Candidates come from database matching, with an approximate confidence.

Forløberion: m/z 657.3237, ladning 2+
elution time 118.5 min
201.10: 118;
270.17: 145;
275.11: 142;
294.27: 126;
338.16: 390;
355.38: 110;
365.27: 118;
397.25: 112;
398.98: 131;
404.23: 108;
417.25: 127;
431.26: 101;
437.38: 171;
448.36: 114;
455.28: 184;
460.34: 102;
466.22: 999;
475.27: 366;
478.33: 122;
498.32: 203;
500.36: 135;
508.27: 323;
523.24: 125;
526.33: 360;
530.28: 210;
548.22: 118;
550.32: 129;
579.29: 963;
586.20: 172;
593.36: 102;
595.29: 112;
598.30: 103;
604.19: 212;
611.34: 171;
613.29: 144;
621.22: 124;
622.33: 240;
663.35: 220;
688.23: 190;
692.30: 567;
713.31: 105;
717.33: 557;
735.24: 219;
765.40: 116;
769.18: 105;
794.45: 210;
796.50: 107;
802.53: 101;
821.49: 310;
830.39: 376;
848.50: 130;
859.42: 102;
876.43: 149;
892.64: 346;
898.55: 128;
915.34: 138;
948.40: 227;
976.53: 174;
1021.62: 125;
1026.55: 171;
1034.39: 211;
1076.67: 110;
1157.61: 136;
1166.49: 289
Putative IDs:
1. EYEAELLQYR, probability 99%
Formula: C59H88N14O20; Mass error: +2.2 ppm; Backbone bonds with an ion: 7 of 9; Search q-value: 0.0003; Observed mass: 1312.633 Da; Order not shown by the fragments: E1-Y2, Y9-R10
Peak identities:
201.10: 118 "unknown";
270.17: 145 "unknown";
275.11: 142 "b2-H2O";
294.27: 126 "unknown";
338.16: 390 "y2";
355.38: 110 "unknown";
365.27: 118 "unknown";
397.25: 112 "unknown";
398.98: 131 "unknown";
404.23: 108 "b3-H2O";
417.25: 127 "unknown";
431.26: 101 "unknown";
437.38: 171 "unknown";
448.36: 114 "unknown";
455.28: 184 "unknown";
460.34: 102 "unknown";
466.22: 999 "y3";
475.27: 366 "b4-H2O";
478.33: 122 "unknown";
498.32: 203 "unknown";
500.36: 135 "unknown";
508.27: 323 "unknown";
523.24: 125 "unknown";
526.33: 360 "unknown";
530.28: 210 "unknown";
548.22: 118 "unknown";
550.32: 129 "unknown";
579.29: 963 "y4";
586.20: 172 "unknown";
593.36: 102 "unknown";
595.29: 112 "unknown";
598.30: 103 "unknown";
604.19: 212 "b5-H2O";
611.34: 171 "unknown";
613.29: 144 "unknown";
621.22: 124 "unknown";
622.33: 240 "b5";
663.35: 220 "unknown";
688.23: 190 "unknown";
692.30: 567 "y5";
713.31: 105 "unknown";
717.33: 557 "b6-H2O";
735.24: 219 "b6";
765.40: 116 "unknown";
769.18: 105 "unknown";
794.45: 210 "unknown";
796.50: 107 "unknown";
802.53: 101 "unknown";
821.49: 310 "y6";
830.39: 376 "b7-H2O";
848.50: 130 "b7";
859.42: 102 "unknown";
876.43: 149 "unknown";
892.64: 346 "y7";
898.55: 128 "unknown";
915.34: 138 "unknown";
948.40: 227 "unknown";
976.53: 174 "b8";
1021.62: 125 "y8";
1026.55: 171 "unknown";
1034.39: 211 "unknown";
1076.67: 110 "unknown";
1157.61: 136 "unknown";
1166.49: 289 "unknown"

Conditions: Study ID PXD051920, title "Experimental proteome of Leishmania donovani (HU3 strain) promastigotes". Sample organism: Leishmania donovani. The sample: strain: HU3; material: promastigote cells; time: mid-logarithmic growth phase; medium: RPMI with 10% fetal bovine serum and hemin. The protease used was trypsin. MS used: LTQ Orbitrap Velos. Expect fragment mass errors of up to 0.5 m/z.